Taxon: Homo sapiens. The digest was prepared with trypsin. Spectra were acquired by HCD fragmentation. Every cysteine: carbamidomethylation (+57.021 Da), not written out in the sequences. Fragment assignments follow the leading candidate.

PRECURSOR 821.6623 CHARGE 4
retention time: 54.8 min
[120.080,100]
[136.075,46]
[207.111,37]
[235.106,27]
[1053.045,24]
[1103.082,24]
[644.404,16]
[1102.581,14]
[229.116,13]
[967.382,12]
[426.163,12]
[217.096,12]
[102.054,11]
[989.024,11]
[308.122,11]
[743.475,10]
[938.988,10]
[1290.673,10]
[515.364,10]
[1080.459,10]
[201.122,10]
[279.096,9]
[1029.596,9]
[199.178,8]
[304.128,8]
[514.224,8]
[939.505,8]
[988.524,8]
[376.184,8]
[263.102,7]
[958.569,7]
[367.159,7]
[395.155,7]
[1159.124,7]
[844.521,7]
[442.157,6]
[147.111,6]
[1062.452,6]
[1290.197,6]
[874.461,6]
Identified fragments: {"120.080": "F immonium", "136.075": "Y immonium", "207.111": "a2", "235.106": "b2", "1053.045": "y18^2", "1103.082": "y19^2 M+1", "644.404": "y5", "1102.581": "y19^2", "229.116": "int(VE)", "967.382": "b8", "426.163": "int(YDF)", "217.096": "b2-H2O", "102.054": "E immonium", "989.024": "y17^2 M+1", "308.122": "int(SGY)", "743.475": "y6", "938.988": "y16^2", "515.364": "y4", "1080.459": "b9", "201.122": "int(TV)", "279.096": "int(YD)", "1029.596": "y9", "304.128": "b3-H2O", "988.524": "y17^2", "376.184": "int(DFL)", "263.102": "int(DF)", "958.569": "y8", "395.155": "int(SSGY)", "1159.124": "y20^2", "844.521": "y7", "442.157": "int(YYD)", "147.111": "y1", "1062.452": "b9-H2O", "874.461": "y15^2"}
Candidate: FSSGYYDFLVEVEGDNRYIANTVELRVK - 0.99
Mods: none; Formula: C149H223N37O47; Monoisotopic mass: 3282.6197 Da; Share of listed intensity explained: 92%; From protein: Dolichyl-diphosphooligosaccharide--protein glycosyltransferase subunit 2 (RPN2, P04844); Protein positions: 341-368; Organism: Homo sapiens; Stretches of unproven order: F1-S2, S3-F8, G14-I19, L25-V27